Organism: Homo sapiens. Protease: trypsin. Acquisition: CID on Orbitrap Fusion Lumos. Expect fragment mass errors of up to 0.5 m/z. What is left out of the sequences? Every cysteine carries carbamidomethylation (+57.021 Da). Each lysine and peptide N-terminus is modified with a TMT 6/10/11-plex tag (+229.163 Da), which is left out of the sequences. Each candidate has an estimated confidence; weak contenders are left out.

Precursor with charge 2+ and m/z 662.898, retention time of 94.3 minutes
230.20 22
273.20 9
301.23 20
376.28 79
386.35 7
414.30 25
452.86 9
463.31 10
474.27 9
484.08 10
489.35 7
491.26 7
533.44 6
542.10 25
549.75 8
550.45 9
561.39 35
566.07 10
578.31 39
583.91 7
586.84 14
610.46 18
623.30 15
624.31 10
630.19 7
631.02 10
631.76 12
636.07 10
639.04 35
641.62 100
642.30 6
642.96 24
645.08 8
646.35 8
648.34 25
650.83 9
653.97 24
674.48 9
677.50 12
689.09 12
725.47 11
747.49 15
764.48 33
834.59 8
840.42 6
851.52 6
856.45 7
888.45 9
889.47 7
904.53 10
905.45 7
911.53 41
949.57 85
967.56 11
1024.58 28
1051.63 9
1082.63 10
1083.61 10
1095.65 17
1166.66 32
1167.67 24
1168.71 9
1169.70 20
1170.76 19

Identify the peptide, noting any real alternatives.
ALFSVSDK (99%)

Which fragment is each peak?
273.20 a1, 301.23 b1, 376.28 y1, 386.35 a2, 414.30 b2, 474.27 y2-17, 491.26 y2, 533.44 a3, 561.39 b3, 578.31 y3, 648.34 b4, 653.97 parent-18^2, 677.50 y4, 747.49 b5, 764.48 y5, 834.59 b6, 911.53 y6, 949.57 b7, 1024.58 y7

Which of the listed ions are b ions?
b1, b2, b3, b4, b5, b6 and b7.